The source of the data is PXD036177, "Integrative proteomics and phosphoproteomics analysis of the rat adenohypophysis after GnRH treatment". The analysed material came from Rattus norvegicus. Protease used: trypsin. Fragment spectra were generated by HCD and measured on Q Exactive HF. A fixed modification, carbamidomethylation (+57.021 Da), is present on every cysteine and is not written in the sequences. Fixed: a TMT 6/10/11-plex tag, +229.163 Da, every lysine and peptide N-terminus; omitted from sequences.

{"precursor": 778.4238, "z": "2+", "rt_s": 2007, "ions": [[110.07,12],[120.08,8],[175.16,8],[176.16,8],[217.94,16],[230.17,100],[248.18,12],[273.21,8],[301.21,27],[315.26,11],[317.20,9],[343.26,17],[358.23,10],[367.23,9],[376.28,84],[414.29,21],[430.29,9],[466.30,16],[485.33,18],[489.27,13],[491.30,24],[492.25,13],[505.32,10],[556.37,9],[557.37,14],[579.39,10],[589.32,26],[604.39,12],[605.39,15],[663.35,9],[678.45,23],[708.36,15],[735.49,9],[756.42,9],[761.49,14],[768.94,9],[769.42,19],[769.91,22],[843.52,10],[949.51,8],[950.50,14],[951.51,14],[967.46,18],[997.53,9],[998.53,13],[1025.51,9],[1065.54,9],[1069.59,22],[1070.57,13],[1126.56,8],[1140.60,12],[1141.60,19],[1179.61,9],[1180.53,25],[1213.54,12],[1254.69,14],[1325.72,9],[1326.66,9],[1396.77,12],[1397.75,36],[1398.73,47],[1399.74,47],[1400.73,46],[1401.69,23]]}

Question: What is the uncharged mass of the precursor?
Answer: The m/z less the proton mass (1.00728), all multiplied by 2, is 1554.833 Da.

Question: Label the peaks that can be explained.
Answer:
120.08  imm. F
230.17  intact tag
317.20  b1
376.28  y1
430.29  b2
491.30  y2
663.35  y4
769.42  parent-H2O^2+
769.91  parent-NH3^2+
1025.51  y7
1065.54  b8
1126.56  y8

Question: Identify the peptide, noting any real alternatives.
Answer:
  SLTNTFGDDK (0.99)